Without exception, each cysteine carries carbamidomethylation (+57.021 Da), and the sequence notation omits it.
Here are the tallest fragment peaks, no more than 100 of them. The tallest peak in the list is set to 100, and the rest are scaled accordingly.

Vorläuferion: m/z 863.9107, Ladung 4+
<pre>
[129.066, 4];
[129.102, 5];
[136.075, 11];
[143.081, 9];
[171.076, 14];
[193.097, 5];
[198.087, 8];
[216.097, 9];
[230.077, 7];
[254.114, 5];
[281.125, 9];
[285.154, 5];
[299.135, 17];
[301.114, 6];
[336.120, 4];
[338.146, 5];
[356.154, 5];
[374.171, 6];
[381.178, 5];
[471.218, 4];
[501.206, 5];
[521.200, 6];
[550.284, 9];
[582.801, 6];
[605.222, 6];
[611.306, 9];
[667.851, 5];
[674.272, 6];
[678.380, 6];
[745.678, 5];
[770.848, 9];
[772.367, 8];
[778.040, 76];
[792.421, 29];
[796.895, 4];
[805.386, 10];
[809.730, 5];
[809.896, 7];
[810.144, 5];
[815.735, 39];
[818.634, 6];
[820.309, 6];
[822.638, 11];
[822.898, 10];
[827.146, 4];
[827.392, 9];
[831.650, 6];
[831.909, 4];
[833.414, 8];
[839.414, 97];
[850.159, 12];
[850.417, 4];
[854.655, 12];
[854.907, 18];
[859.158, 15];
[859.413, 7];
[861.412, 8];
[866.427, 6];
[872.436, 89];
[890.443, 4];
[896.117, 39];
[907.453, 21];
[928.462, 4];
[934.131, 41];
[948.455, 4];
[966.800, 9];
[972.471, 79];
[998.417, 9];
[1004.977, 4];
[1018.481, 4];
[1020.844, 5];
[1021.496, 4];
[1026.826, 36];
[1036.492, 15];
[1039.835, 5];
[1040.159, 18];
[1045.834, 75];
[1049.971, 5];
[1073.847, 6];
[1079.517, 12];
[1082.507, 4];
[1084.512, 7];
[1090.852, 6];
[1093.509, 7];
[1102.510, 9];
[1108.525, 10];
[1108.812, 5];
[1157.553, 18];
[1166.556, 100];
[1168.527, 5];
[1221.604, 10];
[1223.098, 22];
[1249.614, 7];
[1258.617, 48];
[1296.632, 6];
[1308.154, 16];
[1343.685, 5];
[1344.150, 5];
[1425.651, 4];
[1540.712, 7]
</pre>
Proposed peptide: unidentified

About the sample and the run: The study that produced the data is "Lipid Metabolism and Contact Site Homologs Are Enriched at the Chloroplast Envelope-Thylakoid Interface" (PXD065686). Sample: Lathyrus oleraceus. The sample: material: chloroplast membrane fraction; extract: sucrose gradient membrane fraction, in-gel tryptic digest. The protease here was trypsin. Spectra from Orbitrap Eclipse.